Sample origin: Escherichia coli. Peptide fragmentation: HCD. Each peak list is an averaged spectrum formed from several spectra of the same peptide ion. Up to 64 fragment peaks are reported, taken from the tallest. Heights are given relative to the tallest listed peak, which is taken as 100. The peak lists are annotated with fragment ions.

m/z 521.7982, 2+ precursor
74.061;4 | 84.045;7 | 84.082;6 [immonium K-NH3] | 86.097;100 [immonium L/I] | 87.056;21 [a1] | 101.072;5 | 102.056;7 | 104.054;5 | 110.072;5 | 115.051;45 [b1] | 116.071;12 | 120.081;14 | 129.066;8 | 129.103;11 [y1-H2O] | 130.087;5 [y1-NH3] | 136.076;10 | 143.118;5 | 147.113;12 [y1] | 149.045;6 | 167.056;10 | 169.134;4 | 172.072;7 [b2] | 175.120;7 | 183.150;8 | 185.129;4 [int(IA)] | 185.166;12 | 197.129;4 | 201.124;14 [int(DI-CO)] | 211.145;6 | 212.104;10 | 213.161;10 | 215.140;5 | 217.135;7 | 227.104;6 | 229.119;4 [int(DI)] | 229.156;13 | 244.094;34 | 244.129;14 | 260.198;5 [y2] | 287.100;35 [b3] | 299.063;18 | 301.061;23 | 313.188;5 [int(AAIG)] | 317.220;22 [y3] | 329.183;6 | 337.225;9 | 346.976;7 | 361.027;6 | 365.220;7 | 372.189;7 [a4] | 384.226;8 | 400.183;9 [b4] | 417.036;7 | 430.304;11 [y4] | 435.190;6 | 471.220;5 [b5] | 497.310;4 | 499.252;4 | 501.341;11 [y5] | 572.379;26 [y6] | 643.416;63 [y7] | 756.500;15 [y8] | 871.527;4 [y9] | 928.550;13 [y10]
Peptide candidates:
  [Carbamyl]-AGDIAAAIGLK: 0.99
Calculated monoisotopic mass: 1041.5819 Da
Matched intensity: 57%
Bonds covered: 10 of 10